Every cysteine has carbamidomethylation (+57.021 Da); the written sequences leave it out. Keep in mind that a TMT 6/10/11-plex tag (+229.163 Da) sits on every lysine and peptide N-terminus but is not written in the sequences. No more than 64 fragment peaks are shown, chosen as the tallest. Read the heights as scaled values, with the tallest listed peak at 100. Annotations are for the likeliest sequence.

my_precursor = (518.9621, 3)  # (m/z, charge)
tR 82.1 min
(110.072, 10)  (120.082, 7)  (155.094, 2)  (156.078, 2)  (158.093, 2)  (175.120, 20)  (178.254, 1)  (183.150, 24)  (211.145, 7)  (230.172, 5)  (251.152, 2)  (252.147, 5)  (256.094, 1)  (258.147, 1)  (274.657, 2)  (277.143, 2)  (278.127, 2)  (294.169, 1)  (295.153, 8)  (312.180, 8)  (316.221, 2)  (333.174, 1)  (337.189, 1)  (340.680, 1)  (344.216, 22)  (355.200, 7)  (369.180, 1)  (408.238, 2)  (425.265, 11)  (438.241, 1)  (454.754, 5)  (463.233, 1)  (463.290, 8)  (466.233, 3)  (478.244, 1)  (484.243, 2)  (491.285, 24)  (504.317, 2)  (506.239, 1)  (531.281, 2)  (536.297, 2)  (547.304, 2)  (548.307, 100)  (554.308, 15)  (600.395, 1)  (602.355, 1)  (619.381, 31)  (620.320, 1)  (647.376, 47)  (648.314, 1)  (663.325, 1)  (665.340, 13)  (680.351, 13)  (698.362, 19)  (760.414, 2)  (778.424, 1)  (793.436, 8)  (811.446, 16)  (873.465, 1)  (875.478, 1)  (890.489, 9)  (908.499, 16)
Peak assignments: none made
Sequence: no confident match
Measured neutral mass: 1553.864 Da

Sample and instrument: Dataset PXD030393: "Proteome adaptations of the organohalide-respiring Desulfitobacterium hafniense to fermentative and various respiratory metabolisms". The biological source of the sample is Desulfitobacterium hafniense DCB-2. Proteolysis was carried out with trypsin. The fragmentation method was HCD, and the measurements were made on Orbitrap Fusion Lumos.